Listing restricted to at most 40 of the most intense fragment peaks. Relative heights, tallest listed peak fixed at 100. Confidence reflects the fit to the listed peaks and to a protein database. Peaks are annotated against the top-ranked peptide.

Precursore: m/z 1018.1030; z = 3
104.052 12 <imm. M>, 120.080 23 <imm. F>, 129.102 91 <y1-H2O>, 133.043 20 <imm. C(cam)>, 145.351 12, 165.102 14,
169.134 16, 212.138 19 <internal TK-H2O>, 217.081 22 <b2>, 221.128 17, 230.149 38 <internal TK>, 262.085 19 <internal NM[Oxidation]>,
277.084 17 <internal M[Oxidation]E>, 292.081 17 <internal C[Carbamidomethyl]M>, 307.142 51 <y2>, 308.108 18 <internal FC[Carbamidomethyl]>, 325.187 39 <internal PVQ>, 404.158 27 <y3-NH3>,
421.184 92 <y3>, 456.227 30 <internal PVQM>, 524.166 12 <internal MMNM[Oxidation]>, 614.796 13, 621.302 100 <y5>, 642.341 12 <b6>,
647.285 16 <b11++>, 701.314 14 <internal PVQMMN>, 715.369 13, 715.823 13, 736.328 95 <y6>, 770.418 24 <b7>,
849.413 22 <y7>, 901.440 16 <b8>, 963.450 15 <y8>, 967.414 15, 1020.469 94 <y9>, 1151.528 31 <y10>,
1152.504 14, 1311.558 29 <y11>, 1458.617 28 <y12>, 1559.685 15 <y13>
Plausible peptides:
  TDTKPVQMMNM[Oxidation]EATFC[Carbamidomethyl]MGNIDSINC[Carbamidomethyl]K - tentative
  TDTKPVQMM[Oxidation]NMEATFC[Carbamidomethyl]MGNIDSINC[Carbamidomethyl]K - tentative

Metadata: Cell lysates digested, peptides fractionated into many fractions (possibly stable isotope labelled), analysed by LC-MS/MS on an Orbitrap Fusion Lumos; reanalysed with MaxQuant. The sample: material: cells. Digestion of the proteins employed trypsin. MS/MS acquired on Orbitrap Fusion Lumos.